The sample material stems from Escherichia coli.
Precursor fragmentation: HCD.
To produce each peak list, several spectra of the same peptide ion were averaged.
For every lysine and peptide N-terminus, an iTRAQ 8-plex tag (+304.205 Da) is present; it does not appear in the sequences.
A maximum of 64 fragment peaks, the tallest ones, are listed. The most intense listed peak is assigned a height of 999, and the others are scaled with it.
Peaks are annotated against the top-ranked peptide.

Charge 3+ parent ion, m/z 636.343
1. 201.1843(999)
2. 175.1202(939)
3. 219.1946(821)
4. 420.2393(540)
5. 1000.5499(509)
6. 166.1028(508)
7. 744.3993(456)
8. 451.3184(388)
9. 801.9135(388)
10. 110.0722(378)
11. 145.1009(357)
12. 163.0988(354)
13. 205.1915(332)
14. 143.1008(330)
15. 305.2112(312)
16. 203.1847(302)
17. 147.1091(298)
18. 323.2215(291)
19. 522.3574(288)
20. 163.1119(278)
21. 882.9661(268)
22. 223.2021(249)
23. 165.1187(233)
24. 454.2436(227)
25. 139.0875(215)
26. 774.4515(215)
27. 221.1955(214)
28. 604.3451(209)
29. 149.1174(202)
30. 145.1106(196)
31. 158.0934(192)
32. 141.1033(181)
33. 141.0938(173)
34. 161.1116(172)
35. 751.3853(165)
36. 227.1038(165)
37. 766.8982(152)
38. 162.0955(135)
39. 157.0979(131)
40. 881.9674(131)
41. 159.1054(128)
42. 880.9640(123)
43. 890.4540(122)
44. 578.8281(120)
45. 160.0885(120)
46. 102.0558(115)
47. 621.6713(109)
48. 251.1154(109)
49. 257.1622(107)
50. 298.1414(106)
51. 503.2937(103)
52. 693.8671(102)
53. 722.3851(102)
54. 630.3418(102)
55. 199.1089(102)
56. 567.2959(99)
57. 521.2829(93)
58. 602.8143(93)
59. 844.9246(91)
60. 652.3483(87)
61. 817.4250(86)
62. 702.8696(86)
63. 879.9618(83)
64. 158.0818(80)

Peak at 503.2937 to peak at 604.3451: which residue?
The spacing comes out at 101.0514. That corresponds to threonine (T), residue mass 101.0477.

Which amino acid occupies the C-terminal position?
R, that is, arginine.

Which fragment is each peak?
102.0558 immonium E | 158.0934 y1-NH3 | 175.1202 y1 | 257.1622 y2-NH3 | 298.1414 PEA internal | 305.2112 whole tag | 420.2393 b1 | 454.2436 b5 2+ | 503.2937 y5 | 521.2829 b2 | 567.2959 b7 2+ | 578.8281 y11 2+ | 602.8143 b8 2+ | 604.3451 y6 | 630.3418 parent-H2O 3+ | 652.3483 b9 2+ | 693.8671 y13 2+ | 702.8696 b10 2+ | 744.3993 y14 2+ | 751.3853 b4 | 766.8982 b12 2+ | 774.4515 y8 | 817.4250 b13 2+ | 890.4540 b5-NH3 | 1000.5499 y10

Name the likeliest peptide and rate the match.
DTTERPEAVTAGTVR, 0.99

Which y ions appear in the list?
y1, y5, y6, y8, y10, y11, y13 and y14.

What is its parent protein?
UDP-N-acetylglucosamine 2-epimerase (wecB, P27828), residues 309 to 323.